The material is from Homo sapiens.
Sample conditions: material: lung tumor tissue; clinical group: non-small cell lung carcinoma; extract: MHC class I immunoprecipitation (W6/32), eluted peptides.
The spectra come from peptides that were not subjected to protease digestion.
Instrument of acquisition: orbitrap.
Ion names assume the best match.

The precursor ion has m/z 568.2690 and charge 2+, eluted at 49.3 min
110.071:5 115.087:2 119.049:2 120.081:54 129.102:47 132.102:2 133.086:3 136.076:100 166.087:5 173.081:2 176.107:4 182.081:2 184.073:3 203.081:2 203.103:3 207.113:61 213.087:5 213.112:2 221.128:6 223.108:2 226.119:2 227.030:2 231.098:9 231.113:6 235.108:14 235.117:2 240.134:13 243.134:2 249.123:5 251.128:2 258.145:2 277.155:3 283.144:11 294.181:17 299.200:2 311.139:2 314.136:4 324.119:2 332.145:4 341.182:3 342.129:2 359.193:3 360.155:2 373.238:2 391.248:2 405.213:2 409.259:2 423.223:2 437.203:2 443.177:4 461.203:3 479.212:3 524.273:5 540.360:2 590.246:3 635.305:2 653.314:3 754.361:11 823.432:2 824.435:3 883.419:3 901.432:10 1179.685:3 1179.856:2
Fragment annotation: 120.081 (Imm-F) | 136.076 (Imm-Y) | 166.087 (y1) | 203.103 (int(TE-CO)) | 207.113 (a2) | 213.087 (int(TE-H2O)) | 221.128 (int(FT-CO)) | 231.098 (int(TE)) | 231.113 (int(FT-H2O)) | 235.108 (b2) | 240.134 (int(EK-H2O)) | 249.123 (int(FT)) | 258.145 (int(EK)) | 277.155 (y2-NH3) | 283.144 (int(YF-CO)) | 294.181 (y2) | 311.139 (int(YF)) | 314.136 (int(TET-H2O)) | 332.145 (int(TET)) | 341.182 (int(TEK-H2O)) | 359.193 (int(TEK)) | 405.213 (y3-H2O) | 423.223 (y3) | 479.212 (int(FTET)) | 524.273 (y4) | 635.305 (y5-H2O) | 653.314 (y5) | 754.361 (y6) | 883.419 (y7-H2O) | 901.432 (y7)
First choice: AYFTETEKF
Estimated probability: 99%
PTMs: none
Theoretical neutral mass: 1134.5233 Da
Mass error: +0.1 ppm
Bond coverage: 7 of 8
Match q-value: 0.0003
Protein match: Interleukin-1 receptor-associated kinase 3 (IRAK3, Q9Y616)
Organism: Homo sapiens
Order not shown by the fragments: A1-Y2